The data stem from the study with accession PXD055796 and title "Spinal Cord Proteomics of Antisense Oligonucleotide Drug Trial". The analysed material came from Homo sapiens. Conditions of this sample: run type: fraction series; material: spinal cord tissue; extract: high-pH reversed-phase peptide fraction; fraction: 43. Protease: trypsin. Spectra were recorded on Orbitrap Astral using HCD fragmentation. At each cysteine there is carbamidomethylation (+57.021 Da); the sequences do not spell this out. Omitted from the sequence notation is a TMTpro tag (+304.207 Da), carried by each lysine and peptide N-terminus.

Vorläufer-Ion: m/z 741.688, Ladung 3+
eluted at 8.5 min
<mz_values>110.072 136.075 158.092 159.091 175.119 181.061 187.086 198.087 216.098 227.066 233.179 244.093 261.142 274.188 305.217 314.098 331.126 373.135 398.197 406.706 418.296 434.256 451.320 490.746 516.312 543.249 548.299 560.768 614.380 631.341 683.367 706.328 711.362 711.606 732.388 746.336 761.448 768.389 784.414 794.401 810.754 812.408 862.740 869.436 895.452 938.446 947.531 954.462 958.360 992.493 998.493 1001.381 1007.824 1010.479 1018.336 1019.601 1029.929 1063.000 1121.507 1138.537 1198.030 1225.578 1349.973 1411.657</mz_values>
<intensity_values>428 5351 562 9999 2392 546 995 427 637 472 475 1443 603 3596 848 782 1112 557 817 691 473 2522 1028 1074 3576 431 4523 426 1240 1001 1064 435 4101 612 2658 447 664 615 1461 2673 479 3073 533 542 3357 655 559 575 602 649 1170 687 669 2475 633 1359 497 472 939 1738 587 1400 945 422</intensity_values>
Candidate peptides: {"ENYTWSQDYTDLEVR": 0.99}
PTMs: only the fixed ones
Monoisotopic mass: 2222.0452 Da
Bond coverage: 13 of 14
Protein: NudC domain-containing protein 3 (NUDCD3, Q8IVD9)
Residues: 188-202
Organism: Homo sapiens
Precursor neutral mass: 2222.042 Da
Order not shown by the fragments: L12-E13
Fragment matches: 136.075 imm(Y) | 158.092 y1-NH3 | 159.091 imm(W) | 175.119 y1 | 198.087 int. SQ-H2O | 216.098 int. SQ | 244.093 int. QD | 274.188 y2 | 331.126 int. SQD | 434.256 b1 | 516.312 y4 | 548.299 b2 | 560.768 y9-H2O^2 | 631.341 y5 | 683.367 a3 | 706.328 y11^2 | 711.362 b3 | 732.388 y6 | 784.414 a4 | 794.401 b4-H2O | 812.408 b4 | 895.452 y7 | 998.493 b5 | 1010.479 y8 | 1121.507 y9-NH3 | 1138.537 y9 | 1225.578 y10 | 1411.657 y11